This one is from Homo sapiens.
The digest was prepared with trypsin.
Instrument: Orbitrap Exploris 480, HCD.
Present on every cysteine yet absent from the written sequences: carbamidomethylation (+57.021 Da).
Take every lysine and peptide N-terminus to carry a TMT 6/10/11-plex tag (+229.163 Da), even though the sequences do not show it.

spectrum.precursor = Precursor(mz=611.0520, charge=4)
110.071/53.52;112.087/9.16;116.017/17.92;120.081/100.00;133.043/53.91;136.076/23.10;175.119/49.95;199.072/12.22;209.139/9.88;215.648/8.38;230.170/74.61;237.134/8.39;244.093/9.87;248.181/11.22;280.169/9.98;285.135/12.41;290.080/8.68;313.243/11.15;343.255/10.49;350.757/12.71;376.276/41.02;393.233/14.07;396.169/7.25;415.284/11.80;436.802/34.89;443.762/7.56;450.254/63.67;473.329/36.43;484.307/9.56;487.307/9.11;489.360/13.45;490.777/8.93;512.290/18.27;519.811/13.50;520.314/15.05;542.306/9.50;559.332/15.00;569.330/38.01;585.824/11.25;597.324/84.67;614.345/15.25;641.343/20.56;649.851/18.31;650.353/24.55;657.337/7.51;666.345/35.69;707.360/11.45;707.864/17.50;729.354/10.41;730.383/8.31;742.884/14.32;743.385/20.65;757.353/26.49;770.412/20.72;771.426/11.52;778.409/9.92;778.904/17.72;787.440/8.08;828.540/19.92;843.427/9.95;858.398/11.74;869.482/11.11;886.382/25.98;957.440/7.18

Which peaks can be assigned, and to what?
y1 = 175.119, y3^2 = 215.648, y4 = 559.332, y4^2 = 280.169, y6 = 787.440, y7^2 = 443.762, y8^2 = 512.290, y9^2 = 585.824, y10^2 = 649.851, y11^2 = 707.360, y12^2 = 742.884, y13^2 = 778.409, b1 = 393.233, b2 = 450.254, b3 = 597.324, b4 = 757.353, b6 = 957.440, y4-NH3 = 542.306, y5-NH3 = 657.337, y6-NH3 = 770.412, y7-NH3 = 869.482, y10-NH3^2 = 641.343, a3 = 569.330, int(HV-CO) = 209.139, int(HV) = 237.134, int(DQ) = 244.093, int(FH) = 285.135, int(CE) = 290.080, imm. H = 110.071, imm. R-NH3 = 112.087, imm. F = 120.081, imm. C(cam) = 133.043, imm. Y = 136.076, cleaved tag = 230.170, y10^2 iso1 = 650.353, y11^2 iso1 = 707.864, y12^2 iso1 = 743.385, y13^2 iso1 = 778.904

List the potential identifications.
1) YGFCEAADQFHVLDEVRR (confidence 99%)